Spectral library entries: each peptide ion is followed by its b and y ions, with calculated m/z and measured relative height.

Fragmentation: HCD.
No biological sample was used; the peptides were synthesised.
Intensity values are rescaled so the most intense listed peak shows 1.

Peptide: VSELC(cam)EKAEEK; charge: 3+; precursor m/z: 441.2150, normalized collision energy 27
m/z:147.113; rel_int:0.149; ion:y1
m/z:187.108; rel_int:0.064; ion:b2
m/z:276.155; rel_int:0.031; ion:y2
m/z:447.205; rel_int:0.081; ion:y7++
m/z:476.235; rel_int:0.058; ion:y4
m/z:503.747; rel_int:0.222; ion:y8++
m/z:568.269; rel_int:0.227; ion:y9++
m/z:604.330; rel_int:0.063; ion:y5
m/z:611.785; rel_int:1.000; ion:y10++
m/z:733.373; rel_int:0.072; ion:y6
m/z:893.403; rel_int:0.155; ion:y7
m/z:1006.487; rel_int:0.056; ion:y8

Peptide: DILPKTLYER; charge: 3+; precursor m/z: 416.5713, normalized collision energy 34
m/z:175.119; rel_int:0.690; ion:y1
m/z:229.118; rel_int:0.318; ion:b2
m/z:304.162; rel_int:0.095; ion:y2
m/z:342.202; rel_int:0.011; ion:b3
m/z:405.229; rel_int:0.255; ion:y6++
m/z:453.756; rel_int:0.883; ion:y7++
m/z:467.225; rel_int:0.293; ion:y3
m/z:510.298; rel_int:0.190; ion:y8++
m/z:580.309; rel_int:0.274; ion:y4
m/z:668.398; rel_int:0.016; ion:b6
m/z:681.357; rel_int:1.000; ion:y5
m/z:809.452; rel_int:0.402; ion:y6
m/z:906.504; rel_int:0.150; ion:y7

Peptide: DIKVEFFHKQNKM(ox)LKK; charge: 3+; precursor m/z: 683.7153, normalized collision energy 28
m/z:147.113; rel_int:0.240; ion:y1
m/z:229.118; rel_int:0.148; ion:b2
m/z:275.208; rel_int:0.083; ion:y2
m/z:357.213; rel_int:0.089; ion:b3
m/z:388.292; rel_int:0.037; ion:y3
m/z:456.282; rel_int:0.150; ion:b4
m/z:517.313; rel_int:0.137; ion:y8++
m/z:535.327; rel_int:0.028; ion:y4
m/z:572.811; rel_int:0.090; ion:b9++
m/z:585.324; rel_int:0.078; ion:b5
m/z:585.842; rel_int:0.085; ion:y9++
m/z:636.840; rel_int:0.053; ion:b10++
m/z:659.377; rel_int:0.084; ion:y10++
m/z:732.393; rel_int:0.033; ion:b6
m/z:732.911; rel_int:0.130; ion:y11++
m/z:777.465; rel_int:0.073; ion:y6
m/z:797.432; rel_int:0.641; ion:y12++
m/z:846.966; rel_int:1.000; ion:y13++
m/z:887.969; rel_int:0.034; ion:b14++
m/z:905.524; rel_int:0.098; ion:y7
m/z:911.014; rel_int:0.554; ion:y14++
m/z:952.017; rel_int:0.113; ion:b15++
m/z:1016.520; rel_int:0.028; ion:b8
m/z:1033.619; rel_int:0.048; ion:y8

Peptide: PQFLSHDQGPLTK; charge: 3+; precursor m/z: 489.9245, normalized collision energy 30
m/z:147.113; rel_int:1.000; ion:y1
m/z:226.119; rel_int:0.595; ion:b2
m/z:248.160; rel_int:0.295; ion:y2
m/z:373.187; rel_int:0.115; ion:b3
m/z:413.198; rel_int:0.189; ion:b7++
m/z:448.235; rel_int:0.224; ion:y8++
m/z:491.751; rel_int:0.445; ion:y9++
m/z:505.738; rel_int:0.187; ion:b9++
m/z:515.319; rel_int:0.199; ion:y5
m/z:548.293; rel_int:0.215; ion:y10++
m/z:573.303; rel_int:0.079; ion:b5
m/z:621.828; rel_int:0.744; ion:y11++
m/z:643.377; rel_int:0.159; ion:y6
m/z:685.857; rel_int:0.194; ion:y12++
m/z:758.404; rel_int:0.331; ion:y7
m/z:982.495; rel_int:0.130; ion:y9

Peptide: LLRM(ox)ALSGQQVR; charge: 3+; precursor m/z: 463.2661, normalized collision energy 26
m/z:175.119; rel_int:0.077; ion:y1
m/z:201.627; rel_int:0.003; ion:y3++
m/z:227.175; rel_int:0.033; ion:b2
m/z:265.656; rel_int:0.044; ion:y4++
m/z:265.660; rel_int:0.044; ion:b4++
m/z:274.187; rel_int:0.076; ion:y2
m/z:294.167; rel_int:0.047; ion:y5++
m/z:301.178; rel_int:0.172; ion:b5++
m/z:337.683; rel_int:0.080; ion:y6++
m/z:357.720; rel_int:0.072; ion:b6++
m/z:383.277; rel_int:0.018; ion:b3
m/z:394.225; rel_int:0.012; ion:y7++
m/z:401.236; rel_int:0.122; ion:b7++
m/z:402.246; rel_int:0.238; ion:y3
m/z:429.743; rel_int:0.028; ion:y8++
m/z:429.747; rel_int:0.028; ion:b8++
m/z:493.776; rel_int:0.015; ion:b9++
m/z:530.305; rel_int:0.181; ion:y4
m/z:530.312; rel_int:0.181; ion:b4
m/z:557.805; rel_int:0.016; ion:b10++
m/z:581.311; rel_int:0.181; ion:y10++
m/z:587.326; rel_int:0.568; ion:y5
m/z:601.349; rel_int:0.445; ion:b5
m/z:637.854; rel_int:0.122; ion:y11++
m/z:674.358; rel_int:1.000; ion:y6
m/z:714.433; rel_int:0.170; ion:b6
m/z:787.442; rel_int:0.035; ion:y7
m/z:801.465; rel_int:0.080; ion:b7
m/z:858.479; rel_int:0.033; ion:y8
m/z:858.487; rel_int:0.033; ion:b8
m/z:986.545; rel_int:0.004; ion:b9

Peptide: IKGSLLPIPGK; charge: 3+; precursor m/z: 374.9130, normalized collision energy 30
m/z:147.113; rel_int:0.087; ion:y1
m/z:151.097; rel_int:0.010; ion:y3++
m/z:204.134; rel_int:0.156; ion:y2
m/z:242.186; rel_int:0.017; ion:b2
m/z:256.166; rel_int:0.086; ion:y5++
m/z:299.208; rel_int:0.009; ion:b3
m/z:301.187; rel_int:1.000; ion:y3
m/z:306.708; rel_int:0.002; ion:b6++
m/z:386.240; rel_int:0.090; ion:b4
m/z:499.324; rel_int:0.159; ion:b5
m/z:511.324; rel_int:0.125; ion:y5
m/z:612.408; rel_int:0.072; ion:b6
m/z:709.461; rel_int:0.007; ion:b7

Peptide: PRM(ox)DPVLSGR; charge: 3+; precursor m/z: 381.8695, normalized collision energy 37
m/z:127.584; rel_int:0.018; ion:b2++
m/z:175.119; rel_int:0.307; ion:y1
m/z:201.102; rel_int:0.110; ion:b3++
m/z:232.140; rel_int:0.098; ion:y2
m/z:254.161; rel_int:0.245; ion:b2
m/z:258.615; rel_int:0.793; ion:b4++
m/z:307.142; rel_int:0.082; ion:b5++
m/z:319.172; rel_int:0.521; ion:y3
m/z:401.197; rel_int:0.121; ion:b3
m/z:432.257; rel_int:1.000; ion:y4
m/z:516.224; rel_int:0.553; ion:b4
m/z:531.325; rel_int:0.106; ion:y5
m/z:613.276; rel_int:0.154; ion:b5
m/z:628.378; rel_int:0.162; ion:y6
m/z:712.345; rel_int:0.044; ion:b6

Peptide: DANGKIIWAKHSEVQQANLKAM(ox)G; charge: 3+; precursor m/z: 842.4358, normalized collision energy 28
m/z:187.071; rel_int:0.456; ion:b2
m/z:223.075; rel_int:0.357; ion:y2
m/z:294.112; rel_int:0.586; ion:y3
m/z:358.136; rel_int:0.559; ion:b4
m/z:422.207; rel_int:0.481; ion:y4
m/z:486.231; rel_int:0.341; ion:b5
m/z:535.291; rel_int:0.235; ion:y5
m/z:599.315; rel_int:0.866; ion:b6
m/z:649.334; rel_int:0.334; ion:y6
m/z:661.354; rel_int:0.359; ion:b12++
m/z:712.399; rel_int:0.605; ion:b7
m/z:714.849; rel_int:0.638; ion:y13++
m/z:720.371; rel_int:0.773; ion:y7
m/z:725.875; rel_int:0.298; ion:b13++
m/z:775.410; rel_int:0.605; ion:b14++
m/z:839.439; rel_int:0.496; ion:b15++
m/z:848.429; rel_int:0.373; ion:y8
m/z:903.468; rel_int:0.650; ion:b16++
m/z:907.454; rel_int:0.829; ion:y16++
m/z:938.987; rel_int:0.444; ion:b17++
m/z:963.996; rel_int:1.000; ion:y17++
m/z:969.515; rel_int:0.390; ion:b9
m/z:996.008; rel_int:0.754; ion:b18++
m/z:1020.538; rel_int:0.731; ion:y18++
m/z:1052.550; rel_int:0.750; ion:b19++
m/z:1116.598; rel_int:0.353; ion:b20++

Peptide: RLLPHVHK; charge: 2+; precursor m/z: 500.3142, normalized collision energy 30
m/z:147.113; rel_int:0.340; ion:y1
m/z:284.172; rel_int:0.613; ion:y2
m/z:309.198; rel_int:0.066; ion:b5++
m/z:383.277; rel_int:0.078; ion:b3
m/z:427.261; rel_int:0.452; ion:b7++
m/z:617.388; rel_int:0.384; ion:b5
m/z:716.457; rel_int:1.000; ion:b6
m/z:853.516; rel_int:0.074; ion:b7

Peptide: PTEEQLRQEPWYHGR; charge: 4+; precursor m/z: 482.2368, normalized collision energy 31
m/z:175.119; rel_int:0.412; ion:y1
m/z:185.103; rel_int:0.223; ion:y3++
m/z:199.108; rel_int:0.214; ion:b2
m/z:232.140; rel_int:0.306; ion:y2
m/z:266.635; rel_int:0.145; ion:y4++
m/z:369.199; rel_int:1.000; ion:y3
m/z:408.201; rel_int:0.526; ion:y6++
m/z:532.263; rel_int:0.966; ion:y4
m/z:556.273; rel_int:0.664; ion:b9++
m/z:576.613; rel_int:0.310; ion:y13+++
m/z:604.799; rel_int:0.445; ion:b10++
m/z:610.296; rel_int:0.553; ion:y14+++
m/z:614.802; rel_int:0.525; ion:y9++
m/z:671.344; rel_int:0.213; ion:y10++
m/z:718.342; rel_int:0.327; ion:y5
m/z:735.373; rel_int:0.453; ion:y11++
m/z:799.895; rel_int:0.673; ion:y12++
m/z:815.395; rel_int:0.324; ion:y6
m/z:864.416; rel_int:0.195; ion:y13++

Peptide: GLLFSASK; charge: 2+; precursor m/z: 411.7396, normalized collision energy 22
m/z:147.113; rel_int:0.011; ion:y1
m/z:171.113; rel_int:0.340; ion:b2
m/z:234.145; rel_int:0.037; ion:y2
m/z:270.145; rel_int:0.002; ion:y5++
m/z:284.197; rel_int:0.144; ion:b3
m/z:305.182; rel_int:0.028; ion:y3
m/z:326.687; rel_int:0.277; ion:y6++
m/z:383.229; rel_int:0.017; ion:y7++
m/z:392.214; rel_int:0.221; ion:y4
m/z:431.265; rel_int:0.011; ion:b4
m/z:518.297; rel_int:0.004; ion:b5
m/z:539.282; rel_int:0.693; ion:y5
m/z:589.334; rel_int:0.002; ion:b6
m/z:652.366; rel_int:1.000; ion:y6

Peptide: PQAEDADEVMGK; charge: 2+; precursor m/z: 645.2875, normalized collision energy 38
m/z:147.113; rel_int:0.355; ion:y1
m/z:204.134; rel_int:0.936; ion:y2
m/z:226.119; rel_int:1.000; ion:b2
m/z:297.156; rel_int:0.216; ion:b3
m/z:335.175; rel_int:0.627; ion:y3
m/z:426.198; rel_int:0.076; ion:b4
m/z:434.243; rel_int:0.240; ion:y4
m/z:541.225; rel_int:0.101; ion:b5
m/z:563.286; rel_int:0.200; ion:y5
m/z:678.313; rel_int:0.103; ion:y6
m/z:727.289; rel_int:0.113; ion:b7
m/z:856.332; rel_int:0.086; ion:b8
m/z:993.419; rel_int:0.067; ion:y9
m/z:1064.456; rel_int:0.197; ion:y10

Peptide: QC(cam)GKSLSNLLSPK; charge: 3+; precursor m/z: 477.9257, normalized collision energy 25
m/z:147.113; rel_int:0.141; ion:y1
m/z:222.644; rel_int:0.034; ion:y4++
m/z:244.166; rel_int:0.357; ion:y2
m/z:279.186; rel_int:0.053; ion:y5++
m/z:289.096; rel_int:0.060; ion:b2
m/z:331.198; rel_int:0.517; ion:y3
m/z:336.208; rel_int:0.033; ion:y6++
m/z:379.724; rel_int:0.026; ion:y7++
m/z:438.206; rel_int:0.016; ion:b8++
m/z:444.282; rel_int:0.719; ion:y4
m/z:494.748; rel_int:0.025; ion:b9++
m/z:543.830; rel_int:0.022; ion:y10++
m/z:557.366; rel_int:0.310; ion:y5
m/z:572.340; rel_int:1.000; ion:y11++
m/z:594.806; rel_int:0.021; ion:b11++
m/z:643.332; rel_int:0.047; ion:b12++
m/z:652.356; rel_int:0.232; ion:y12++
m/z:671.409; rel_int:0.272; ion:y6
m/z:674.329; rel_int:0.022; ion:b6
m/z:758.441; rel_int:0.280; ion:y7
m/z:761.361; rel_int:0.026; ion:b7
m/z:958.557; rel_int:0.060; ion:y9